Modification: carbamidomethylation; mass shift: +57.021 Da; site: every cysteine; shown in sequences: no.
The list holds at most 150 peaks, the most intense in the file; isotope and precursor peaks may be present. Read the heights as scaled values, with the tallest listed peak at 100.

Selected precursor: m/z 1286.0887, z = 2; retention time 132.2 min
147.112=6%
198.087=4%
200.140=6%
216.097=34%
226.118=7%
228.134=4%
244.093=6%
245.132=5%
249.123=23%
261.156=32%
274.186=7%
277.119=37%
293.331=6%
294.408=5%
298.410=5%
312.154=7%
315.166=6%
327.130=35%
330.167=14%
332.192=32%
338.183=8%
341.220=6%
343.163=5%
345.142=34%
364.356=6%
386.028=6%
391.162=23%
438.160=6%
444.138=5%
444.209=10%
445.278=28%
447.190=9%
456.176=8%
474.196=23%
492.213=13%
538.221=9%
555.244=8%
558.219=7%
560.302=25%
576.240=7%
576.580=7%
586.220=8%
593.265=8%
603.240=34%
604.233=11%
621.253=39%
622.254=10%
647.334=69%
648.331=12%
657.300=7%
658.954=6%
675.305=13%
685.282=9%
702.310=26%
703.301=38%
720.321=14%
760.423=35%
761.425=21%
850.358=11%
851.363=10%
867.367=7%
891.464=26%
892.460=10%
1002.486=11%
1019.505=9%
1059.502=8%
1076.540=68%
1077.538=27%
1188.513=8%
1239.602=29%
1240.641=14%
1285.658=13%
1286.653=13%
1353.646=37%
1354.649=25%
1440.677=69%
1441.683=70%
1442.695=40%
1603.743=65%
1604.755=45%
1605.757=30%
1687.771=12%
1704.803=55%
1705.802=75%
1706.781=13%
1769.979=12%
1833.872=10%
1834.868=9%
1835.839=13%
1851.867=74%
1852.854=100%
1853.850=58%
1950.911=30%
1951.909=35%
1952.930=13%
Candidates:
- FENTEVFTYSNYGQMLSDLANK (prob. 99%)
Monoisotopic mass: 2570.1635 Da
Mass error: -0.3 ppm
Bond coverage: 20 of 21
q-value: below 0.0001
Protein: Uncharacterized protein (Bd2223, Q6ML03)
Taxon: Bdellovibrio bacteriovorus
Observed mass: 2570.163 Da
Order not fixed by the main ion series: F1-E2
Identified fragments: y1 +K = 147.11, y2 +N = 261.16, y3 +A = 332.19, y4 +L = 445.28, y5 +D = 560.30, y6 +S = 647.33, y7 +L = 760.42, y8 +M = 891.46, y9 +Q = 1019.51, y10 +G = 1076.54, y11 +Y = 1239.60, y12 +N = 1353.65, y13 +S = 1440.68, y14 +Y = 1603.74, y15 +T = 1704.80, y16 +F = 1851.87, y17 +V = 1950.91, b2 +FE = 277.12, b3 +N = 391.16, b4 +T = 492.21, b5 +E = 621.25, b6 +V = 720.32, y3-17 = 315.17, y9-17 = 1002.49, y10-17 = 1059.50, y15-17 = 1687.77, y16-18 = 1833.87, b4-18 = 474.20, b5-18 = 603.24, b5-17 = 604.23, b6-18 = 702.31, b6-17 = 703.30, b7-17 = 850.36, a2 = 249.12, internal NT-18 = 198.09, internal NT = 216.10, internal EN = 244.09, internal ML = 245.13, internal TEV-18 = 312.15, internal ENT-18 = 327.13, internal TEV = 330.17, internal ENT = 345.14, internal NTEV = 444.21, internal MLSD = 447.19, b5 isotope = 622.25, y6 isotope = 648.33, y7 isotope = 761.43, b7-17 isotope = 851.36, y8 isotope = 892.46, y10 isotope = 1077.54, y12 isotope = 1354.65, y13 isotope = 1441.68, y13 2nd isotope = 1442.70, y14 isotope = 1604.76, y14 2nd isotope = 1605.76, y15 isotope = 1705.80, y16-18 isotope = 1834.87, y17 isotope = 1951.91

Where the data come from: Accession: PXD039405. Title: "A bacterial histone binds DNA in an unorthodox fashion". Conditions of this sample: organism: Bdellovibrio bacteriovorus; material: cells; extract: whole cell extract; method: Q Exactive, HCD, 120 min gradient. Proteins were digested with trypsin. Fragment ions were generated by HCD.